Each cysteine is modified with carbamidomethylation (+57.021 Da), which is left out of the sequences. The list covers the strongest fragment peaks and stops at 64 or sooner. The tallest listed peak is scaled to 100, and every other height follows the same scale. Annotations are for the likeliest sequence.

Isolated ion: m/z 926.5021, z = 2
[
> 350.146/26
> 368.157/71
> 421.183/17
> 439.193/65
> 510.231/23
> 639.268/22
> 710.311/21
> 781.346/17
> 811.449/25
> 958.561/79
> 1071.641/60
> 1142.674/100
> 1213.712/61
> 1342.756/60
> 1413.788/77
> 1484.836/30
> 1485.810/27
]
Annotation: 958.561 y9+; 1071.641 y10+; 1142.674 y11+; 1213.712 y12+; 1342.756 y13+; 1413.788 y14+; 1484.836 y15+; 811.449 y16++; 368.157 b3+; 439.193 b4+; 510.231 b5+; 639.268 b6+; 710.311 b7+; 781.346 b8+; 350.146 b3-H2O+; 421.183 b4-H2O+
Proposed sequence: ETHAAEAAITQAVTVLAR (probable, 90%)
PTMs: none | Chemical formula: C79H134N24O27 | Monoisotopic mass: 1850.9850 Da | Explained intensity: 97% | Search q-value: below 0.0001 | From protein: Lipase (RAM_01600, A0A9R0NQM0) | Protein positions: 299-316 | Species: Amycolatopsis mediterranei | Residues the ladder does not order: E1-T2, T10-R18

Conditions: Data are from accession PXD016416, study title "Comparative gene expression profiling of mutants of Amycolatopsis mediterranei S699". The sample material stems from Amycolatopsis mediterranei S699. Conditions of this sample: material: cells. Protein digestion was performed with trypsin. Acquisition instrument: Q Exactive.